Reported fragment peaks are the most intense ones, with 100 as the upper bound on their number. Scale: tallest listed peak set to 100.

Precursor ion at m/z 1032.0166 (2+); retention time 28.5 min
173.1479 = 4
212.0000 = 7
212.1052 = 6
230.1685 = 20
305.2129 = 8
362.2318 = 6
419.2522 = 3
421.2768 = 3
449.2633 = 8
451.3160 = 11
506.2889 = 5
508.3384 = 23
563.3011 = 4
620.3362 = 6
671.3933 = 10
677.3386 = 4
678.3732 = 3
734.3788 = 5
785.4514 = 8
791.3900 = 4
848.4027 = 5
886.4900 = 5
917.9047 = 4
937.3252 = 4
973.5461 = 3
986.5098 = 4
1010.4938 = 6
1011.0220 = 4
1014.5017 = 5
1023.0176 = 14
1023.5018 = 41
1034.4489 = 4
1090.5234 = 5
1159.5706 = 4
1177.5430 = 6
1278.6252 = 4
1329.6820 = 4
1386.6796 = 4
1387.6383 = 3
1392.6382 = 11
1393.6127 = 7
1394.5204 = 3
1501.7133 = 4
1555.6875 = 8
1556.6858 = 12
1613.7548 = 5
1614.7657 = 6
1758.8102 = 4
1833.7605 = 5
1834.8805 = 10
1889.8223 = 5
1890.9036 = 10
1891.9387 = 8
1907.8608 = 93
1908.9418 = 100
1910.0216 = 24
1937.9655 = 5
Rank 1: [+304.2071]-GSGGGGGGGGQGSTNYGK[+304.2071]
Confidence in the match: 99%
Mods: a TMTpro tag on the N-terminus and a TMTpro tag on K18; Molecular formula: C72[13C]14H137N23[15N]4O31; Intensity explained: 39%; Cleavages seen: 15 of 17; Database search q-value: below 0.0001; Protein's organism: Homo sapiens; Residues the ladder does not order: G10-G12
Peak assignments: {"451.3160": "y1", "508.3384": "y2", "671.3933": "y3", "785.4514": "y4", "886.4900": "y5", "973.5461": "y6", "1329.6820": "y11", "1386.6796": "y12", "1614.7657": "y16", "362.2318": "b1", "449.2633": "b2", "506.2889": "b3", "563.3011": "b4", "620.3362": "b5", "677.3386": "b6", "734.3788": "b7", "791.3900": "b8", "848.4027": "b9", "1090.5234": "b12", "1177.5430": "b13", "1392.6382": "b15", "1555.6875": "b16", "421.2768": "a2", "1023.0176": "prec-H2O^2+", "1023.5018": "prec-NH3^2+", "305.2129": "intact tag", "1556.6858": "b16 13C"}

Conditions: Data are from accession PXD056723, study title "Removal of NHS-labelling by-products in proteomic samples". The study's record names Homo sapiens and Bos taurus. The proteins had been digested by trypsin. Instrument and fragmentation method: Orbitrap Ascend, HCD.